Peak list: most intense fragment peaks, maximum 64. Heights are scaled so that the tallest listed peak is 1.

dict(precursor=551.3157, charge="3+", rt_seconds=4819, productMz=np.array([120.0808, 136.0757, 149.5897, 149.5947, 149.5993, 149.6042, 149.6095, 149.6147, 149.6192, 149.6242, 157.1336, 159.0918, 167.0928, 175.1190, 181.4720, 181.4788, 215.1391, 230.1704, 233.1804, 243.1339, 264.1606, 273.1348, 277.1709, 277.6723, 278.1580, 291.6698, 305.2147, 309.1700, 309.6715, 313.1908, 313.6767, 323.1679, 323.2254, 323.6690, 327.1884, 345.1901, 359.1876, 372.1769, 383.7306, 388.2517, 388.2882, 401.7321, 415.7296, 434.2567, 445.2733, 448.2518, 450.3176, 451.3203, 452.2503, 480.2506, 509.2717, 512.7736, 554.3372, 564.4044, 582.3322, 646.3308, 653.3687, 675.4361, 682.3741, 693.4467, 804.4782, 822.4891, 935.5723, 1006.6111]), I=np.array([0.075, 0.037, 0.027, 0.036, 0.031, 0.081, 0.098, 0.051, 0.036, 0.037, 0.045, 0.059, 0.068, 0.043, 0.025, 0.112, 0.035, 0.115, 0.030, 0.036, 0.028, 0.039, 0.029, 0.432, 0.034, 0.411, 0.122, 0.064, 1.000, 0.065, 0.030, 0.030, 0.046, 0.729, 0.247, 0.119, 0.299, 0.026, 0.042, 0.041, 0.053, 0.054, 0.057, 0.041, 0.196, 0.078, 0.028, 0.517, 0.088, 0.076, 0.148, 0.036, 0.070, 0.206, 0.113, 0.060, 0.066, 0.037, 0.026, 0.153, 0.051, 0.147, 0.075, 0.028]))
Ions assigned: 305.2147 whole tag, 323.6690 b3^2+, 359.1876 b4^2+, 372.1769 int LEE, 415.7296 b5^2+, 445.2733 b2-CH4SO, 451.3203 y1, 452.2503 b1, 480.2506 b6^2+, 509.2717 b2, 564.4044 y2, 582.3322 b3-CH4SO, 646.3308 b3, 653.3687 b4-CH4SO, 675.4361 y3-H2O, 693.4467 y3, 804.4782 y4-H2O, 822.4891 y4, 935.5723 y5, 1006.6111 y6
Best hit: [TMTpro]-M[Oxidation]GHALEEIK[TMTpro] (0.99)
Theoretical neutral mass: 1650.9260 Da
Matched intensity: 44%
Bond coverage: 8 of 8
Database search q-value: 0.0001

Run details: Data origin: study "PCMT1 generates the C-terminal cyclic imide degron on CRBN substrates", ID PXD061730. Organisms in this study: Homo sapiens and Mus musculus. Conditions of this sample: run type: fraction series; material: hippocampus; tmt channels: wild type and Crbn knockout mice (4 each); fraction: 7. enzyme=trypsin. The spectra come from Orbitrap Eclipse, and fragmentation was by HCD.